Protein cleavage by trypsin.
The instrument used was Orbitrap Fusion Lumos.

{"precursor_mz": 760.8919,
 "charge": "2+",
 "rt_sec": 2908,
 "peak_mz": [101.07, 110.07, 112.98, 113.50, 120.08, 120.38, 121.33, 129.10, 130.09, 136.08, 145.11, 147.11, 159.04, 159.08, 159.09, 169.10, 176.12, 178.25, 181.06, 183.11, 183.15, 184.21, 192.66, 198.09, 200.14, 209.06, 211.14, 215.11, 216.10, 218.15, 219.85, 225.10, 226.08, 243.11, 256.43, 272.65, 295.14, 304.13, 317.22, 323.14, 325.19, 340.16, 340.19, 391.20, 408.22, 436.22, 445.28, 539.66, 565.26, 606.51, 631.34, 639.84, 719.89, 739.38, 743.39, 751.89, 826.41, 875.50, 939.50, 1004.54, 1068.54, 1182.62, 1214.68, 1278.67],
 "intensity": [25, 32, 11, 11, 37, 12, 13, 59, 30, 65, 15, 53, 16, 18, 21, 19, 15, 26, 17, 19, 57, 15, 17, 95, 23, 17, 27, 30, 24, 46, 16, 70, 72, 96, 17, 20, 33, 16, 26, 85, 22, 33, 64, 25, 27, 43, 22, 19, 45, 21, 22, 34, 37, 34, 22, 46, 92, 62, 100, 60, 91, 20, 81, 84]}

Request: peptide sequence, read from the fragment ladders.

Given a precursor m/z of 760.8919 and a charge of 2+, the neutral mass equals 1519.769 Da.

Starting from water plus a proton (19.018), the y series reads from the C-terminus:
y1 147.11: +128.09 = K
y2 218.15: +71.04 = A
y3 317.22: +99.07 = V
y4 445.28: +128.06 = Q
y6 739.38: +294.10 = a mass that would fit F + M(+15.99), or M + Y
y7 826.41: +87.03 = S
y8 939.50: +113.09 = L/I
y9 1068.54: +129.04 = E
y11 1278.67: +210.13 = a mass that would fit L/I + P
Intact peptide (MH+) less the final y ion: 242.11 = a mass that would fit N + Q

b series, read from the N-terminus, starting from a proton (1.007):
b2 243.11: +242.10 = a mass that would fit N + Q
b3 340.16: +97.05 = P

From b 340.16, y 1068.54 and the neutral mass: 113.08 = L/I

Sequence with mass gaps: [gap 242.10]PLELS[gap 294.10]QVAK. L is written for L/I.

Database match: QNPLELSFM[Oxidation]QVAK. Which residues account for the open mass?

- QN: calculated 242.102, observed 242.10
- FM[Oxidation]: calculated 294.104, observed 294.10
Peptide mass: 1519.770 Da (calculated).

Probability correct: 0.99
Matched peaks:
a1: 101.07
immonium F: 120.08
y1-H2O: 129.10
y1-NH3: 130.09
y1: 147.11
internal-PL-CO: 183.15
y2-H2O: 200.14
internal-PL: 211.14
a2: 215.11
y2: 218.15
b2-H2O: 225.10
b2-NH3: 226.08
b2: 243.11
y3: 317.22
b3-NH3: 323.14
internal-NPL: 325.19
b3: 340.16
internal-PLE: 340.19
b4-NH3: 436.22
y4: 445.28
b5-NH3: 565.26
y11 2+: 639.84
y6: 739.38
precursor-H2O 2+: 751.89
y7: 826.41
y8-CH4SO: 875.50
y8: 939.50
y9-CH4SO: 1004.54
y9: 1068.54
y11-CH4SO: 1214.68
y11: 1278.67